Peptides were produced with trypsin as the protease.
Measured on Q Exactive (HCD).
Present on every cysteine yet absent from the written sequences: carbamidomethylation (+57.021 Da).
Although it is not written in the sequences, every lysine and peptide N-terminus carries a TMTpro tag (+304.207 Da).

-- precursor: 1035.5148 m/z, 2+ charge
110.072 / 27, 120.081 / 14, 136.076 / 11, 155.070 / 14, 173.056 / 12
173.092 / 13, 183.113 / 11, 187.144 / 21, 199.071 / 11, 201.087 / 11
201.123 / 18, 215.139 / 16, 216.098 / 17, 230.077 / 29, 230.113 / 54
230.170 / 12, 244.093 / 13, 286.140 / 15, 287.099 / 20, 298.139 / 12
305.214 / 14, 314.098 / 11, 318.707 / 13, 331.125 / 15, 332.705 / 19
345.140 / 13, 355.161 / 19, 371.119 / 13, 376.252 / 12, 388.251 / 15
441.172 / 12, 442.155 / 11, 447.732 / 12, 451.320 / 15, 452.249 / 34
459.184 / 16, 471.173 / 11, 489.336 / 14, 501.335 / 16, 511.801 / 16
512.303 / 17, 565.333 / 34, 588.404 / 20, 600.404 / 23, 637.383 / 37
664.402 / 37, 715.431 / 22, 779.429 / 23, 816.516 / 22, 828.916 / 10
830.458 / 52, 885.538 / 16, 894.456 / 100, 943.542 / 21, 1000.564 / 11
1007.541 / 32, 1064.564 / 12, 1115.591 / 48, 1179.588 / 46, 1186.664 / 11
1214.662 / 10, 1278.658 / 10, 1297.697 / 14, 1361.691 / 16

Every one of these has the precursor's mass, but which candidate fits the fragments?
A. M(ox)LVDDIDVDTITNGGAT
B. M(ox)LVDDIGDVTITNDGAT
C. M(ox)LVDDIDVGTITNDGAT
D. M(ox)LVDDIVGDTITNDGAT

The answer is B.

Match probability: 99%
Marked peaks:
y2-H2O: 173.09
y3-H2O: 230.11
internal-DGA: 244.09
internal-DIG: 286.14
internal-NDG: 287.10
tag ion: 305.21
internal-TND: 331.13
y4-H2O: 345.14
b1: 452.25
y5-H2O: 459.18
b2-CH4SO: 501.34
b2: 565.33
b3-CH4SO: 600.40
b3: 664.40
b4-CH4SO: 715.43
b4: 779.43
b5-CH4SO: 830.46
b5: 894.46
b6-CH4SO: 943.54
b7-CH4SO: 1000.56
b6: 1007.54
b7: 1064.56
b8-CH4SO: 1115.59
b8: 1179.59
b9-CH4SO: 1214.66
b9: 1278.66
b10-H2O: 1361.69